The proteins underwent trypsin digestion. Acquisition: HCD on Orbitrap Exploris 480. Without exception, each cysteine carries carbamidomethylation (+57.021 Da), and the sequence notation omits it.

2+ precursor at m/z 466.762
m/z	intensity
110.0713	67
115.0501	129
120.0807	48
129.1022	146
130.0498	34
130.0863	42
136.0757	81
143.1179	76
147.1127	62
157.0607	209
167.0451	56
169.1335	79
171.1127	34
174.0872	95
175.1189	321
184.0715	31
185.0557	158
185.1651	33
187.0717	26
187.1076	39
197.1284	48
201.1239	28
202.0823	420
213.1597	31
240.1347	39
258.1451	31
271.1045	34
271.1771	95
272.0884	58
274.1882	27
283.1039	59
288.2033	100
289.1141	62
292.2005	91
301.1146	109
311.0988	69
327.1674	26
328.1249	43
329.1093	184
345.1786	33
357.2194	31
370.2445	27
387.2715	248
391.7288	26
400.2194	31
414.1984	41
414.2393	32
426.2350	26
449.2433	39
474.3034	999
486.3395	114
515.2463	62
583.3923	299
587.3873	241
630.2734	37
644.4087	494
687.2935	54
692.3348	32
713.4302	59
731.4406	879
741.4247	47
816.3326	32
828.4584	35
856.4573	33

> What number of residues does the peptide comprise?
Its length is 9 residues.

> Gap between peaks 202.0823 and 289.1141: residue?
The gap comes to 87.0318. The residue that fits is serine (S), residue mass 87.0320.

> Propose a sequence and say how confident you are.
SNSGISVIR (prob. 99%)

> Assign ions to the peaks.
175.1189 y1; 288.2033 y2; 387.2715 y3; 474.3034 y4; 587.3873 y5; 644.4087 y6; 731.4406 y7; 202.0823 b2; 289.1141 b3; 271.1771 y2-NH3; 370.2445 y3-NH3; 713.4302 y7-H2O; 357.2194 y7-H2O^2; 828.4584 y8-NH3; 414.2393 y8-H2O^2; 184.0715 b2-H2O; 185.0557 b2-NH3; 271.1045 b3-H2O; 272.0884 b3-NH3; 328.1249 b4-H2O; 329.1093 b4-NH3; 174.0872 a2; 143.1179 internal-GI-CO; 171.1127 internal-GI; 185.1651 internal-VI-CO; 187.1076 internal-SV; 201.1239 internal-IS; 213.1597 internal-VI; 240.1347 internal-SGI-H2O; 258.1451 internal-SGI; 345.1786 internal-SGIS